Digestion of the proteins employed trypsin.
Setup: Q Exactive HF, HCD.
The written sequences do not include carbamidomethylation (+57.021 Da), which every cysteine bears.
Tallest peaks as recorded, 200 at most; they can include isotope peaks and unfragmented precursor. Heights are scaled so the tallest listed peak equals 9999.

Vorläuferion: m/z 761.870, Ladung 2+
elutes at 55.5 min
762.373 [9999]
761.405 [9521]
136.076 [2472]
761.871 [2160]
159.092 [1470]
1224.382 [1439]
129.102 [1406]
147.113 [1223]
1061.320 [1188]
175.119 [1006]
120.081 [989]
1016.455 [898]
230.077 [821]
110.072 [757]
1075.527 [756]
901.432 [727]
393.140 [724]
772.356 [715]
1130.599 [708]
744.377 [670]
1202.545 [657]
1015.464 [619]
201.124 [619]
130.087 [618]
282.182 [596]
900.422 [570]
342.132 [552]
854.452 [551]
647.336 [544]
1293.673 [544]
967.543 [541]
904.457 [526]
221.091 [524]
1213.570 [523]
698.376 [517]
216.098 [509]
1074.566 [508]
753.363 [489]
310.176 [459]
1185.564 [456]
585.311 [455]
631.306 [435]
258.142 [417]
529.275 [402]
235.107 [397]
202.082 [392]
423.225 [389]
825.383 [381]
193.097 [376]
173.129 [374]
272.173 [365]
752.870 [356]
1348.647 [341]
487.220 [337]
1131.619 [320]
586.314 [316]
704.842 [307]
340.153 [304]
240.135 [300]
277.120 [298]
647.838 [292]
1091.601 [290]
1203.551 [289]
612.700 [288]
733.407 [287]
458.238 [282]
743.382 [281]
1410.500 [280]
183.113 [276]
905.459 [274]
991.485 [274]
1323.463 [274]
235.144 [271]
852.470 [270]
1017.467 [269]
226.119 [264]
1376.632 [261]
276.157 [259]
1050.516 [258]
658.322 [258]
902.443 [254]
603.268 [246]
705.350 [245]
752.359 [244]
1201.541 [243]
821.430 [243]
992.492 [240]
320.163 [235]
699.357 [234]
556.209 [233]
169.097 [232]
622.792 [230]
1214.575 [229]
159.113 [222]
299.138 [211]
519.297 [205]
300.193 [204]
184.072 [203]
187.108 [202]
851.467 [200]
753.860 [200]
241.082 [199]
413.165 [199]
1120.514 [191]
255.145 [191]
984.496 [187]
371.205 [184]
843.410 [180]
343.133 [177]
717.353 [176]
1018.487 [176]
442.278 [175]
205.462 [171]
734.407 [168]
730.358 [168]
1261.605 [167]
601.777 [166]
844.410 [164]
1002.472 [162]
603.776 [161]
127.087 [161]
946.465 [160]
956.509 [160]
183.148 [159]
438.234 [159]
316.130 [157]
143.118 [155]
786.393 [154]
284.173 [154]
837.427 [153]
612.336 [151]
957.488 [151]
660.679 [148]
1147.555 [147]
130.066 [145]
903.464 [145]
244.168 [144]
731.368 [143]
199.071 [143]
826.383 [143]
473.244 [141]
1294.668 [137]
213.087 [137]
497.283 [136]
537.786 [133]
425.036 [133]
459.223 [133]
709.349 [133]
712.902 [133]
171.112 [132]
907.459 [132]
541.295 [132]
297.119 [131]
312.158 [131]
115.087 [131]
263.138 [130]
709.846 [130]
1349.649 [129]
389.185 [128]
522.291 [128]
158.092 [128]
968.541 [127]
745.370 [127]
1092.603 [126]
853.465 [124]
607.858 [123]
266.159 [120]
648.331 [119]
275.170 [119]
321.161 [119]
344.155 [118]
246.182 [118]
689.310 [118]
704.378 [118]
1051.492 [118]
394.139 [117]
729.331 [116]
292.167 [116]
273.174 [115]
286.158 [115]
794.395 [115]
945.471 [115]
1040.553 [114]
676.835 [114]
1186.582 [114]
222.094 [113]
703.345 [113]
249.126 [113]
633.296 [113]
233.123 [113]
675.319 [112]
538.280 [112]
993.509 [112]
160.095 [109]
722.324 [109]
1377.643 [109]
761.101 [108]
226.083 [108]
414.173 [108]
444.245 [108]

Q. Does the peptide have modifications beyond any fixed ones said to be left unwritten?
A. No modification to report.

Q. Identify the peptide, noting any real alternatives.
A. NDYYIRPQYYK
Match confidence: firm, 99%

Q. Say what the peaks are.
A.
y_1-H2O	129.102
y_1-NH3	130.087
imm. Y	136.076
y_1	147.113
a_2	202.082
b_2	230.077
y_2-H2O	292.167
y_2	310.176
internal PQY	389.185
b_3	393.140
b_3 isotope	394.139
y_3	473.244
b_4	556.209
y_9++	647.336
y_9++ isotope	647.838
y_10++	704.842
y_10++ isotope	705.350
prec-H2O++	752.870
prec-NH3++	753.363
prec-NH3++ isotope	753.860
prec++	761.871
b_6	825.383
b_6 isotope	826.383
y_6-NH3	837.427
y_6	854.452
y_7	967.543
y_7 isotope	968.541
b_8	1050.516
y_8	1130.599
a_9	1185.564
b_9	1213.570
b_9 isotope	1214.575
y_9	1293.673
y_9 isotope	1294.668
b_10	1376.632
b_10 isotope	1377.643

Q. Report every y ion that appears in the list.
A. y1, y2, y3, y6, y7, y8, y9 and y10.

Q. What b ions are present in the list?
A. b2, b3, b4, b6, b8, b9 and b10.